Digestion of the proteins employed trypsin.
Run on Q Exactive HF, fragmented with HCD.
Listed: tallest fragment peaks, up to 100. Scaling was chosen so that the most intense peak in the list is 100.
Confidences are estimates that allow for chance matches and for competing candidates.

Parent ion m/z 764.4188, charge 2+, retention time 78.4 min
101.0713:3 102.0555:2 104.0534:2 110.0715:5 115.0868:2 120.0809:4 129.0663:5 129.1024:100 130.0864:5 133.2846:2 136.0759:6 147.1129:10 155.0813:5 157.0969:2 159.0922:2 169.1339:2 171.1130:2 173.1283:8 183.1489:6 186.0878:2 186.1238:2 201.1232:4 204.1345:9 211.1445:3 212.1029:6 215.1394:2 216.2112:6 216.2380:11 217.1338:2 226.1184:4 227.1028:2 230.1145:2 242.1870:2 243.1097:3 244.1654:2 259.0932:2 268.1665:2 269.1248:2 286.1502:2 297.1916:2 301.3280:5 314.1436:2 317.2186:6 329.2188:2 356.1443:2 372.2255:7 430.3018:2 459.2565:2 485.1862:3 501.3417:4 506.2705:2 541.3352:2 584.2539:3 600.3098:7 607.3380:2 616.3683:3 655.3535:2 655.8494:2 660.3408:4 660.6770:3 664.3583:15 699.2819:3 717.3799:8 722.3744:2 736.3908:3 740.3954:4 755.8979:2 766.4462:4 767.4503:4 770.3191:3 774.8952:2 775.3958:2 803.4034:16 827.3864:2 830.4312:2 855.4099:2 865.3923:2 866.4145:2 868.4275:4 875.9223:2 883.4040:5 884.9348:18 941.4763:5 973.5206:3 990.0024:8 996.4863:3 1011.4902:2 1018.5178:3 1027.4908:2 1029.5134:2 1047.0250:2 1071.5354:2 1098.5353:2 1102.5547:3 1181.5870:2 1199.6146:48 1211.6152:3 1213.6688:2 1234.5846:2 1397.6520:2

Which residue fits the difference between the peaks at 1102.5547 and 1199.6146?
It works out to 97.0599, which fits proline (P) (residue mass 97.0528).

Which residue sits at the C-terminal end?
K (lysine).

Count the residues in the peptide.
Length: 14 residues.

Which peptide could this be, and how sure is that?
SLKPEEEVDALLGK
Estimated confidence: 99%
Could also be: none found

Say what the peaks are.
* 102.0555 = Imm-E
* 129.1024 = y1-H2O
* 130.0864 = y1-NH3
* 147.1129 = y1
* 173.1283 = a2
* 186.1238 = y2-H2O
* 201.1232 = b2
* 204.1345 = y2
* 317.2186 = y3
* 329.2188 = b3
* 356.1443 = int(PEE)
* 430.3018 = y4
* 485.1862 = int(PEEE)
* 501.3417 = y5
* 584.2539 = int(PEEEV)
* 600.3098 = y11(2+)
* 616.3683 = y6
* 655.3535 = y12-H2O(2+)
* 655.8494 = y12-NH3(2+)
* 664.3583 = y12(2+)
* 699.2819 = int(PEEEVD)
* 755.8979 = precursor-NH3(2+)
* 973.5206 = y9
* 1027.4908 = b9
* 1098.5353 = b10
* 1102.5547 = y10
* 1199.6146 = y11
* 1211.6152 = b11